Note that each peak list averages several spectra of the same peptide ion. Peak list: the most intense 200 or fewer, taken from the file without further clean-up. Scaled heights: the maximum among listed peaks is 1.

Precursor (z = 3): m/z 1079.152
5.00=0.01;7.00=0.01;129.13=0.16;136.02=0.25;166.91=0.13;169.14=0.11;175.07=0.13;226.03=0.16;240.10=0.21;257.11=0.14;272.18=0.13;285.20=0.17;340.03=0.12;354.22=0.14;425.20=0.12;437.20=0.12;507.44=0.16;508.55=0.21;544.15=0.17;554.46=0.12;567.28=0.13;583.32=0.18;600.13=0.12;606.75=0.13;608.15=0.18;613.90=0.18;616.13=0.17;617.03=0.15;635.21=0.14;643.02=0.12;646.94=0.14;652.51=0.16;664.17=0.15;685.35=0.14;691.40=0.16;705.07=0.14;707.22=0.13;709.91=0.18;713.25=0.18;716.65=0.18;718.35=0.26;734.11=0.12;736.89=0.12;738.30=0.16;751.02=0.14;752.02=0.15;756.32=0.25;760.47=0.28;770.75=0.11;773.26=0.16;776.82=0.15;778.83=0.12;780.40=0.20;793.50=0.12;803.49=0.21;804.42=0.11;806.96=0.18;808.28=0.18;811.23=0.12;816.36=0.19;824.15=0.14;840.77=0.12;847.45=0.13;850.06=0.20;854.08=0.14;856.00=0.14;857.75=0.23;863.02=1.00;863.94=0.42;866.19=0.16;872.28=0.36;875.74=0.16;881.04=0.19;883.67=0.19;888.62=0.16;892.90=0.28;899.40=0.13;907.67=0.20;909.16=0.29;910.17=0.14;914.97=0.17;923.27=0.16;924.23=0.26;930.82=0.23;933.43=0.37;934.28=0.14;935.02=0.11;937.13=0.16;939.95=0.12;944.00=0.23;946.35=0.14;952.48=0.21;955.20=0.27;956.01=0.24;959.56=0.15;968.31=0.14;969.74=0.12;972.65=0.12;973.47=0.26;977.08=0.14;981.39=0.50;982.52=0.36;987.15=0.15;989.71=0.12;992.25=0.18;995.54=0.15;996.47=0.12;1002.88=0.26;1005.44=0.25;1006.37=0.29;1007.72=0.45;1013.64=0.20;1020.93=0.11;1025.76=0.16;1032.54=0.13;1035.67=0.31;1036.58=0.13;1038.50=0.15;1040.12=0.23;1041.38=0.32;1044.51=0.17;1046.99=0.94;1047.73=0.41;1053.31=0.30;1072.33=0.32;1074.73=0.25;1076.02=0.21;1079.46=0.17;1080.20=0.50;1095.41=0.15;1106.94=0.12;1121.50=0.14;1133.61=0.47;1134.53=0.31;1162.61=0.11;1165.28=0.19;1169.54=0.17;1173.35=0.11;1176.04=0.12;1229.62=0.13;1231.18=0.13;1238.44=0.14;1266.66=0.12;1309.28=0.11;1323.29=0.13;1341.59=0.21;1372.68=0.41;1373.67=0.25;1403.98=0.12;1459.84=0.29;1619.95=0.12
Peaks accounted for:
y19++	863.02
precursor-H3PO4+++	1046.99
b19++	981.39
y12+	1133.61
b20-H2O++	1007.72
y15+	1372.68
y23++	1072.33
y12+ iso1	1134.53
y16+	1459.84
y21++	955.20
y15+ iso1	1373.67
y8+	780.40
b18-H3PO4++	883.67
b3-H3PO4+	285.20
y5+	507.44
b10-H3PO4+	995.54
y1+	175.07
b8+	899.40
Best hit: T[Phospho]NSQGHGHGHPHPSPPASPAAPAQGVSSSASSR (0.70); TNS[Phospho]QGHGHGHPHPSPPASPAAPAQGVSSSASSR (0.20)

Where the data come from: Source species: Zea mays. The technique used to fragment the peptides was HCD. The fragment scans are low resolution (about ±0.5 m/z).